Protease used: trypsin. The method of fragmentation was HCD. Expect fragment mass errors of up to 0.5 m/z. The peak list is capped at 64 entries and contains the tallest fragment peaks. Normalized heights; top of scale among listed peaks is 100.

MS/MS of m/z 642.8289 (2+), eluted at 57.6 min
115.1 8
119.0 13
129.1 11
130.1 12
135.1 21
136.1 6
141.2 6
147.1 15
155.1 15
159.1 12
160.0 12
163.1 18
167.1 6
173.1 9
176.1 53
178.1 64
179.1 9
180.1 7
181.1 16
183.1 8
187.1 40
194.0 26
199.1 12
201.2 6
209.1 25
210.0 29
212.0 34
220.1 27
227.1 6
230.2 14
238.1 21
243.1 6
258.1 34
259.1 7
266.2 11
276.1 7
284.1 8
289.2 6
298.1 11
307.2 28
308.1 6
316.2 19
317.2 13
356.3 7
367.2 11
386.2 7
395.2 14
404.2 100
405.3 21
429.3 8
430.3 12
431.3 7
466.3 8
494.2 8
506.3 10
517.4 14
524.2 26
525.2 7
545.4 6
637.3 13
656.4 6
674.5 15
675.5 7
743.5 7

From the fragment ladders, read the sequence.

With m/z 642.8289 and charge 2+, the precursor has a neutral mass of 1283.643 Da.

For the y series, read from the C-terminus and start from water plus a proton (19.018):
y1 147.1: +128.1 = K/Q
y2 307.2: +160.1 = C(+57.02)
y3 404.2: +97.0 = P
y4 517.4: +113.2 = L/I
y6 743.5: +226.1 = a mass that would fit E + P, or L/I + L/I
Delta mass, final y ion to intact peptide (MH+): 541.2 = an unassigned stretch

b fragments, read from the N-terminus, starting with one proton (1.007):
b2 227.1: +226.1 = a mass that would fit E + P, or L/I + L/I
b3 284.1: +57.0 = G

From b 284.1, y 743.5 and the neutral mass: 258.1 = perhaps E + E

These steps get as far as <gap 226.1>G<gap 258.1><gap 226.1>LPC(cam)(K/Q), leaving the gaps open. Any L could be I.

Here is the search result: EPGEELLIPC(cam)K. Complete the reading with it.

The gap of 226.1 is EP, calculated 226.095.
The gap of 258.1 is EE, calculated 258.085.
The gap of 226.1 is LL, calculated 226.168.
Whole peptide: calculated 1283.643 Da, measured 1283.643.

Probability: 99%
Annotation: 404.2 [y3], 307.2 [y2], 524.2 [b5-H2O], 209.1 [b2-H2O], 405.3 [y3 isotope], 147.1 [y1], 517.4 [y4], 395.2 [b4-H2O], 637.3 [b6-H2O], 130.1 [y1-NH3], 199.1 [a2], 129.1 [y1-H2O], 266.2 [b3-H2O], 284.1 [b3], 386.2 [y3-H2O], 525.2 [b5-H2O isotope], 743.5 [y6], 289.2 [y2-H2O], 227.1 [b2]